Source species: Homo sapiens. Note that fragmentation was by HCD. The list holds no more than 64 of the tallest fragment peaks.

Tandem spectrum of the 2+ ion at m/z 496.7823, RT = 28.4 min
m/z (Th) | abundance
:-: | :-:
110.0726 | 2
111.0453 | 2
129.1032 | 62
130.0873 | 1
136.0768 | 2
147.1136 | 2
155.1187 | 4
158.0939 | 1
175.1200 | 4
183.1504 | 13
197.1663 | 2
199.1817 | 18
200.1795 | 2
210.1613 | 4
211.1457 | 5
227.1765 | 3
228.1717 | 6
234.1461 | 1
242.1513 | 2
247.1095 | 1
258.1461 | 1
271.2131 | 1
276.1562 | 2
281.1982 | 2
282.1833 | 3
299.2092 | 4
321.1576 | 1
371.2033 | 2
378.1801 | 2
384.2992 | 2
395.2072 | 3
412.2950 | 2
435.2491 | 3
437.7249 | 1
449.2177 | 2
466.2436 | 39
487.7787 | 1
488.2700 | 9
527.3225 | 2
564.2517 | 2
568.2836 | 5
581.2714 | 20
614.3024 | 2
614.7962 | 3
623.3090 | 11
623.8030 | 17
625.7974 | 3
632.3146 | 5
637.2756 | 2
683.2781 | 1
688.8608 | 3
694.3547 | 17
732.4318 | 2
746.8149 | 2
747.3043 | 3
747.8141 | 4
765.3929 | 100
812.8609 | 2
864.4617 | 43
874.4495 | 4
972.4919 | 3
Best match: KVAIDAGYR [0.99]
Matched intensity: 59% | Organism: Homo sapiens | Neutral mass: 991.550 Da | Order not shown by the fragments: G7-Y8
What each peak is: 136.0768 (imm(Y)), 158.0939 (y1-NH3), 175.1200 (y1), 200.1795 (a2), 210.1613 (b2-H2O), 211.1457 (b2-NH3), 228.1717 (b2), 271.2131 (a3), 281.1982 (b3-H2O), 282.1833 (b3-NH3), 299.2092 (b3), 321.1576 (y2-NH3), 378.1801 (y3-NH3), 384.2992 (a4), 395.2072 (y3), 412.2950 (b4), 449.2177 (y4-NH3), 466.2436 (y4), 487.7787 (parent-H2O++), 488.2700 (parent-NH3++), 527.3225 (b5), 581.2714 (y5), 694.3547 (y6), 765.3929 (y7), 864.4617 (y8)